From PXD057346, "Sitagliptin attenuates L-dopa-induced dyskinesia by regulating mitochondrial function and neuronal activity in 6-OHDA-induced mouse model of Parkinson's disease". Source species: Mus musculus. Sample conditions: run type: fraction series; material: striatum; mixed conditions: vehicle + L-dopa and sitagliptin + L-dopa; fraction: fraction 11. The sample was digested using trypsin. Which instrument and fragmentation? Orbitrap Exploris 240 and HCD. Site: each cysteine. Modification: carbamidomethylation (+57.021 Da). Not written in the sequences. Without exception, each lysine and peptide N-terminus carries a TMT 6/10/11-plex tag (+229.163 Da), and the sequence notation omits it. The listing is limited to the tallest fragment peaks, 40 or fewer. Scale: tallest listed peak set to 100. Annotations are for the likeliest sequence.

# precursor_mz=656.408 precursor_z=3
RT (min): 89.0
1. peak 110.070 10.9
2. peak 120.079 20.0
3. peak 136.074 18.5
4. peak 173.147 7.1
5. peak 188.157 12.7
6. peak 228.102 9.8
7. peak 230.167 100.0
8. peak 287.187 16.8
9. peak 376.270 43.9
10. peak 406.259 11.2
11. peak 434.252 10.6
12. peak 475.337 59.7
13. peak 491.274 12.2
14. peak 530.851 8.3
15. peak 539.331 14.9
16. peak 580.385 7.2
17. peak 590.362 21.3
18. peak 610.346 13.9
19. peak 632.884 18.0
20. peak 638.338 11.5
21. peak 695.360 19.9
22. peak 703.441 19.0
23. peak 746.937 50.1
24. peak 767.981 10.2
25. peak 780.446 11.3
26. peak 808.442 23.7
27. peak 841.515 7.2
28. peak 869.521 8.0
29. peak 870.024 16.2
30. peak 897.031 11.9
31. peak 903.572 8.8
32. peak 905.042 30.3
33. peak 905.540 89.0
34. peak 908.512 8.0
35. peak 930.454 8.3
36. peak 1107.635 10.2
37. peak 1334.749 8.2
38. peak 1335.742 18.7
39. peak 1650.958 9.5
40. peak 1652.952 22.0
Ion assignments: 376.270: y1; 475.337: y2; 590.362: y3; 703.441: y4; 530.851: y5++; 580.385: y6++; 287.187: b1; 434.252: b2; 491.274: b3; 638.338: b4; 695.360: b5; 808.442: b6; 632.884: b8++; 746.937: b10++; 406.259: a2; 610.346: a4; 780.446: a6; 120.079: imm(F); 230.167: intact tag
Sequence: GFGFGLVKLDVK
How sure: 99%
Calculated mass: 1966.2224 Da
Bonds covered: 11 of 11
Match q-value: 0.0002
Protein's organism: Mus musculus
Measured neutral mass: 1966.202 Da